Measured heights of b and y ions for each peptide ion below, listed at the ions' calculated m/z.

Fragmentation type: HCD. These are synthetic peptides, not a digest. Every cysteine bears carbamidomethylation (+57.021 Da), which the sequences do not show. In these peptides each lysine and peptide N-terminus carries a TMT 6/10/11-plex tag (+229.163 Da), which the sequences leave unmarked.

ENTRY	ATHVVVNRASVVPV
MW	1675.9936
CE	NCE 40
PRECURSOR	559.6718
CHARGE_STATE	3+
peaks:
118.086|2 "y1"
215.139|100 "y2"
270.161|16 "b3²⁺"
301.207|15 "b1"
319.695|10 "b4²⁺"
369.229|4 "b5²⁺"
402.255|13 "b2"
418.763|2 "b6²⁺"
475.785|2 "b7²⁺"
539.314|27 "b3"
553.835|5 "b8²⁺"
589.354|5 "b9²⁺"
632.870|58 "b10²⁺"
638.382|9 "b4"
682.404|42 "b11²⁺"
731.938|9 "b12²⁺"
737.451|6 "b5"
836.519|3 "b6"
841.489|3 "y8"
940.557|8 "y9"
1039.626|5 "y10"

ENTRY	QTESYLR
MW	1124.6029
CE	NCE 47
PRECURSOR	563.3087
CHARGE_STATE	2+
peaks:
175.119|100 "y1"
288.203|9 "y2"
358.229|33 "b1"
451.266|5 "y3"
459.276|20 "b2"
538.298|24 "y4"
588.319|45 "b3"
667.341|5 "y5"
675.351|49 "b4"
768.389|8 "y6"
838.414|7 "b5"

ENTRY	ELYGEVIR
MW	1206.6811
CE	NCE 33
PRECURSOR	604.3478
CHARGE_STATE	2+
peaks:
175.119|88 "y1"
288.203|6 "y2"
359.213|41 "b1"
387.271|36 "y3"
472.297|24 "b2"
516.314|2 "y4"
573.336|13 "y5"
635.360|22 "b3"
692.382|17 "b4"
736.399|21 "y6"
821.424|100 "b5"
849.483|37 "y7"
920.493|72 "b6"
1033.577|24 "b7"

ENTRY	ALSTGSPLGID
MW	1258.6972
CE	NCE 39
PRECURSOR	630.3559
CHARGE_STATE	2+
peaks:
134.045|2 "y1"
247.129|8 "y2"
301.207|13 "b1"
304.150|3 "y3"
414.291|18 "b2"
501.323|17 "b3"
514.287|8 "y5"
602.371|19 "b4"
659.393|31 "b5"
746.425|100 "b6"
843.477|4 "b7"
956.561|19 "b8"
1013.583|43 "b9"

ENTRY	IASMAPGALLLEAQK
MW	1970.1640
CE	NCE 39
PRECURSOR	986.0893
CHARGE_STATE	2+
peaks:
343.254|73 "b1"
376.276|53 "y1"
414.291|55 "b2"
501.323|90 "b3"
504.334|35 "y2"
575.371|57 "y3"
586.366|4 "y9²⁺"
632.364|93 "b4"
634.892|2 "y10²⁺"
703.401|100 "b5"
704.414|48 "y4"
800.454|2 "b6"
817.498|24 "y5"
857.475|8 "b7"
928.512|19 "b8"
930.582|16 "y6"
1041.596|15 "b9"
1043.666|9 "y7"
1114.703|4 "y8"
1154.681|10 "b10"
1171.725|5 "y9"
1267.765|5 "b11"
1268.778|38 "y10"
1339.815|9 "y11"
1396.807|3 "b12"
1467.844|1 "b13"
1470.855|2 "y12"
1557.887|3 "y13"
1628.924|2 "y14"

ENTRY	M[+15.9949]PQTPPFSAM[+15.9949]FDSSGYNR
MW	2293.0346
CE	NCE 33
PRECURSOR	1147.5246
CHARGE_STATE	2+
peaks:
175.119|15 "y1"
289.162|4 "y2"
377.206|100 "b1"
452.225|2 "y3"
509.247|9 "y4"
596.279|7 "y5"
602.317|17 "b3"
683.311|99 "y6"
703.365|42 "b4"
796.346|24 "y14²⁺"
798.338|8 "y7"
945.406|7 "y8"
959.425|7 "y17²⁺"
1044.539|3 "b7"
1092.442|2 "y9"
1163.479|3 "y10"
1250.511|2 "y11"
1494.632|2 "y13"
1591.685|16 "y14"
1692.732|3 "y15"
1917.844|4 "y17"

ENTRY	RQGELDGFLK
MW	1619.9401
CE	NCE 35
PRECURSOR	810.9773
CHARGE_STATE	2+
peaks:
376.276|53 "y1"
386.271|23 "b1"
464.756|6 "b6²⁺"
489.360|15 "y2"
493.267|3 "b7²⁺"
514.330|4 "b2"
566.801|3 "b8²⁺"
571.351|2 "b3"
623.343|2 "b9²⁺"
636.428|4 "y3"
693.450|90 "y4"
700.394|19 "b4"
808.477|9 "y5"
813.478|7 "b5"
921.561|8 "y6"
928.505|100 "b6"
985.526|2 "b7"
1050.603|2 "y7"
1107.625|4 "y8"
1132.595|3 "b8"
1235.683|3 "y9"
1245.679|3 "b9"

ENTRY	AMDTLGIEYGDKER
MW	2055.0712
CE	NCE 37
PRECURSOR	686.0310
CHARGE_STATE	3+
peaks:
175.119|65 "y1"
301.207|30 "b1"
304.162|4 "y2"
331.213|78 "y3²⁺"
388.727|4 "y4²⁺"
417.238|9 "y5²⁺"
432.248|17 "b2"
498.769|57 "y6²⁺"
547.275|83 "b3"
563.291|9 "y7²⁺"
619.833|9 "y8²⁺"
648.322|70 "b4"
661.419|26 "y3"
704.885|9 "y10²⁺"
755.409|43 "y11²⁺"
761.406|26 "b5"
812.923|9 "y12²⁺"
818.428|100 "b6"
833.468|22 "y5"
876.966|4 "b12²⁺"
878.443|17 "y13²⁺"
931.512|22 "b7"
941.487|35 "b13²⁺"
996.531|22 "y6"
1060.555|30 "b8"
1125.574|26 "y7"
1238.658|4 "y8"
1295.679|26 "y9"
1395.666|13 "b11"
1408.763|4 "y10"

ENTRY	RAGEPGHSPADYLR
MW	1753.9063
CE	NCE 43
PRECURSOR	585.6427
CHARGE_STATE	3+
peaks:
175.119|100 "y1"
193.639|5 "b1²⁺"
257.669|5 "b3²⁺"
288.203|8 "y2"
322.190|27 "b4²⁺"
367.695|2 "y6²⁺"
370.716|11 "b5²⁺"
386.271|10 "b1"
399.227|20 "b6²⁺"
451.266|72 "y3"
467.756|24 "b7²⁺"
511.272|13 "b8²⁺"
514.330|6 "b3"
566.293|11 "y4"
595.317|4 "b10²⁺"
637.330|15 "y5"
643.372|27 "b4"
652.831|12 "b11²⁺"
734.383|61 "y6"
740.425|8 "b5"
797.447|33 "b6"
821.415|28 "y7"
958.474|3 "y8"
1015.496|7 "y9"
1112.548|4 "y10"

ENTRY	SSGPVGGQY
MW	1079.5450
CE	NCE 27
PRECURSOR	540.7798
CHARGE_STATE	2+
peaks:
182.081|14 "y1"
461.256|14 "b3"
657.377|100 "b5"
714.398|36 "b6"
771.420|32 "b7"
899.478|27 "b8"

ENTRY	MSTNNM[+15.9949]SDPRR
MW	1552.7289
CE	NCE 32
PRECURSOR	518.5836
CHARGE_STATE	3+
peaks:
175.119|8 "y1"
214.640|100 "y3²⁺"
361.211|2 "b1"
428.273|7 "y3"
448.243|1 "b2"
549.290|3 "b3"
630.332|2 "y5"
663.333|7 "b4"
690.316|4 "b10²⁺"
777.367|6 "y6"
1126.471|21 "b8"

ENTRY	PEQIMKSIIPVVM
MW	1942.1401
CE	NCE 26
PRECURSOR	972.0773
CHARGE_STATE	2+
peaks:
249.127|3 "y2"
445.248|23 "y4"
456.266|2 "b2"
558.332|3 "y5"
593.357|2 "b6²⁺"
636.873|3 "b7²⁺"
693.415|19 "b8²⁺"
697.408|2 "b4"
749.957|100 "b9²⁺"
798.483|3 "b10²⁺"
848.018|24 "b11²⁺"
897.552|27 "b12²⁺"
1185.707|1 "b6"
1385.823|2 "b8"
1487.889|1 "y11"
1498.907|6 "b9"

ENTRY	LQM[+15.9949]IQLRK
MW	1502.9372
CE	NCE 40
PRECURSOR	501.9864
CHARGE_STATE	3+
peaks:
266.692|3 "y2²⁺"
323.234|7 "y3²⁺"
343.254|50 "b1"
376.276|65 "y1"
387.263|6 "y4²⁺"
443.805|19 "y5²⁺"
471.313|100 "b2"
564.842|2 "b7²⁺"
581.352|3 "y7²⁺"
618.348|20 "b3"
645.461|2 "y3"
731.432|4 "b4"
773.519|5 "y4"
859.491|3 "b5"
886.604|5 "y5"
972.575|1 "b6"